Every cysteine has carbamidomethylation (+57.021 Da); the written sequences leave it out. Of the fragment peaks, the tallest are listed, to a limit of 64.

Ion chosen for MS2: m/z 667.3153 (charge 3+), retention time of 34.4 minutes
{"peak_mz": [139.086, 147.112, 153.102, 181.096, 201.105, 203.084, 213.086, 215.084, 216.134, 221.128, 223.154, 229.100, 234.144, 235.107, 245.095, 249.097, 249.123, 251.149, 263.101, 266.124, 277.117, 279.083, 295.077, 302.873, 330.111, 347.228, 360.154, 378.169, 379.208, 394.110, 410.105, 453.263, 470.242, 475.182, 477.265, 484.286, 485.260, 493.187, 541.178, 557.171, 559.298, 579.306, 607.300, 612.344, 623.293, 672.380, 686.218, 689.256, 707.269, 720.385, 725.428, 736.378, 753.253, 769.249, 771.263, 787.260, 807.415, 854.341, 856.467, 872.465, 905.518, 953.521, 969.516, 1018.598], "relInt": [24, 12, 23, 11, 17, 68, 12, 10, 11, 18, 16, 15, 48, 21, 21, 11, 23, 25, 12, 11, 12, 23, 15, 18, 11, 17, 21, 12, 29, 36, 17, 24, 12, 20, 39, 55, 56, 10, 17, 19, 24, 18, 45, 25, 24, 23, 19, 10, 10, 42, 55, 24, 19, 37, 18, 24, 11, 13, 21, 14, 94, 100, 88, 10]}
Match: M(ox)M(ox)DFETFLPMLQHISK, 70% or M(ox)MDFETFLPM(ox)LQHISK, 25% or MM(ox)DFETFLPM(ox)LQHISK, 5%
The site of the modification is ambiguous.
Protein match: Myosin light chain 3 (Myl3, P09542)
Organism: Mus musculus
Observed mass: 1998.924 Da
Labelled peaks for the first candidate: 147.112 = y1 | 216.134 = y2-H2O | 234.144 = y2 | 295.077 = b2 | 347.228 = y3 | 379.208 = int LQH | 410.105 = b3 | 470.242 = int PMLQ | 477.265 = y8++ | 484.286 = y4 | 493.187 = int DFET | 557.171 = b4 | 607.300 = int PMLQH | 612.344 = y5 | 686.218 = b5 | 720.385 = int PMLQHI | 725.428 = y6 | 769.249 = b6-H2O | 787.260 = b6 | 856.467 = y7 | 953.521 = y8

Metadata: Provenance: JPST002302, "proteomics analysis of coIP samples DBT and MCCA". Source organism: Mus musculus. The sample: genotype: wild type; treatment: anti-MCCA antibody pull-down. Peptides were produced with trypsin as the protease. Spectra were acquired by HCD fragmentation; the instrument was Q Exactive.